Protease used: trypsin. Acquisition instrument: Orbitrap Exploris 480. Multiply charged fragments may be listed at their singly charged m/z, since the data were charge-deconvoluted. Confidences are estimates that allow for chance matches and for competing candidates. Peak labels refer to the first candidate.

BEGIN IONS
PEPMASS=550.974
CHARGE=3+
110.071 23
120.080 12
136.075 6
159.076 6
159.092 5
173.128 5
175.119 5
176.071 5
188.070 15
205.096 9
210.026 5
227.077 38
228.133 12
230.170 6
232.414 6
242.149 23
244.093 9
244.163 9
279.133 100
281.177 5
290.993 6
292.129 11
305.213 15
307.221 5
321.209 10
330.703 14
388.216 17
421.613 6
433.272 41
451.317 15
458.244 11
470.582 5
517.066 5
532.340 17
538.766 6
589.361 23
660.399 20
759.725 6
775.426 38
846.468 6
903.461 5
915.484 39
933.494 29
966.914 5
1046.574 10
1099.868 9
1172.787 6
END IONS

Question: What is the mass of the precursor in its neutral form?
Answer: 1649.900 Da, calculated as (m/z − 1.00728) × 3.

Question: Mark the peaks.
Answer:
279.133 → y2+
433.272 → b1+
532.340 → b2+
589.361 → b3+
660.399 → b4+
775.426 → b5+
846.468 → b6+
933.494 → b7+
1046.574 → b8+
915.484 → b7-H2O+
159.076 → AS internal
228.133 → QV internal
242.149 → LQ internal
244.093 → GAD internal
136.075 → imm. Y
305.213 → whole tag

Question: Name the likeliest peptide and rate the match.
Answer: [+304.2071]-QVGADASLQVVPY
Estimated confidence: 99%

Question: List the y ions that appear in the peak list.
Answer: y2.